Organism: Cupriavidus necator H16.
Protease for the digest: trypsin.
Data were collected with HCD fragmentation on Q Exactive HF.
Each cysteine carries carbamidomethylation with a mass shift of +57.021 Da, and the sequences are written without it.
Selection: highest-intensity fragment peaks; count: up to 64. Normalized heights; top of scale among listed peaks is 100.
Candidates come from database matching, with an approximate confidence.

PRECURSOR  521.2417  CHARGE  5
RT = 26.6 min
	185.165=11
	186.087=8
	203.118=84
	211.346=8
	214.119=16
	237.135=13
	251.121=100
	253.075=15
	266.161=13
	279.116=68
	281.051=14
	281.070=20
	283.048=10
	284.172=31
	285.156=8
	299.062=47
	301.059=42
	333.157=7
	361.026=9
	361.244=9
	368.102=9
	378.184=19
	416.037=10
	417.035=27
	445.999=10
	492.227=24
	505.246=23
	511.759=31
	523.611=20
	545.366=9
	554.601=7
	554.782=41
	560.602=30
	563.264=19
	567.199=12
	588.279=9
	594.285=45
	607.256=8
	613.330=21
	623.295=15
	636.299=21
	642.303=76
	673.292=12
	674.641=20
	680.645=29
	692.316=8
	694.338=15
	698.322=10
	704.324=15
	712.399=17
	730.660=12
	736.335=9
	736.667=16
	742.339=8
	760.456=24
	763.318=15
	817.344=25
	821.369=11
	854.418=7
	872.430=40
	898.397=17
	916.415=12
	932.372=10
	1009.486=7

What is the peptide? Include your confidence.
FMVNADGSTGERNDVHCVSIEHK [0.99]

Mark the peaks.
* 186.087 = int(NA)
* 214.119 = int(VN)
* 237.135 = int(VH)
* 251.121 = a2
* 266.161 = y2-H2O
* 279.116 = b2
* 284.172 = y2
* 285.156 = int(VNA)
* 378.184 = b3
* 492.227 = b4
* 505.246 = y8^2+
* 554.782 = y9^2+
* 560.602 = y14^3+
* 563.264 = b5
* 594.285 = y15^3+
* 613.330 = y5
* 623.295 = y16^3+
* 642.303 = y17^3+
* 680.645 = y18^3+
* 704.324 = y19^3+
* 712.399 = y6
* 730.660 = b20^3+
* 742.339 = y20^3+
* 854.418 = y7-H2O
* 872.430 = y7
* 1009.486 = y8

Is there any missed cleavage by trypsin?
1 left uncut: after R12.

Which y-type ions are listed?
y2, y5, y6, y7, y8, y9, y14, y15, y16, y17, y18, y19 and y20.

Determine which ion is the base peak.
It is a2 at m/z 251.121: the first 2 residues (FM), charge 1+, minus CO.